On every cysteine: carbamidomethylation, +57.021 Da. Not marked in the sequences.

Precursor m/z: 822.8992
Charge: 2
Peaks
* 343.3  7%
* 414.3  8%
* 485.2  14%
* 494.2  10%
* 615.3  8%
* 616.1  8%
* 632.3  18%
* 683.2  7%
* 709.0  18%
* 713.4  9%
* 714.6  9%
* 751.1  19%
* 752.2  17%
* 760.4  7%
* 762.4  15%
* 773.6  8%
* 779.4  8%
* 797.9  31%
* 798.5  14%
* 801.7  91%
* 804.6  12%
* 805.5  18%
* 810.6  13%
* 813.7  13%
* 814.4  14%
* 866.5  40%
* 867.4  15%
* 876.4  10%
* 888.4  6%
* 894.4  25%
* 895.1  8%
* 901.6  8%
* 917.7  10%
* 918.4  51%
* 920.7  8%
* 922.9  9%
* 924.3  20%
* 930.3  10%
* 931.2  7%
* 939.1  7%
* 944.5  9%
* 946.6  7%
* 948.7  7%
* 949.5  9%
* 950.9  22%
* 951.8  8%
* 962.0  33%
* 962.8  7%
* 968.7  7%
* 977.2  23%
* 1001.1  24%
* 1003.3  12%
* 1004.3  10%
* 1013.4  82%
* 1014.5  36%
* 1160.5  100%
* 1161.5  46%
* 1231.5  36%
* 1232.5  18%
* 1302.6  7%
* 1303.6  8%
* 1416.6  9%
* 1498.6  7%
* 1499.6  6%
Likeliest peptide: VENAAFFNEESFLK (99%)
Modifications: none; Elemental formula: C76H109N17O24; Theoretical neutral mass: 1643.7831 Da; Backbone bonds with an ion: 8 of 13; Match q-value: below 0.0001; Precursor neutral mass: 1643.784 Da
Interpreted peaks:
b3: 343.3
b4: 414.3
b5: 485.2
y4: 494.2
b6-NH3: 615.3
b6: 632.3
y12++: 709.0
b7-NH3: 762.4
b7: 779.4
parent-H2O++: 813.7
y7: 866.5
y7 isotope: 867.4
b8-NH3: 876.4
y8: 1013.4
y8 isotope: 1014.5
y9: 1160.5
y9 isotope: 1161.5
y10: 1231.5
y10 isotope: 1232.5
y11: 1302.6
y12: 1416.6
b13: 1498.6
b13 isotope: 1499.6

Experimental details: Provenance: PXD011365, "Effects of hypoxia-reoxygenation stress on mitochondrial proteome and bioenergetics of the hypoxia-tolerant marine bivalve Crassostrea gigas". Species: Magallana gigas. The protease used was trypsin. The fragment scans are low resolution (about ±0.5 m/z).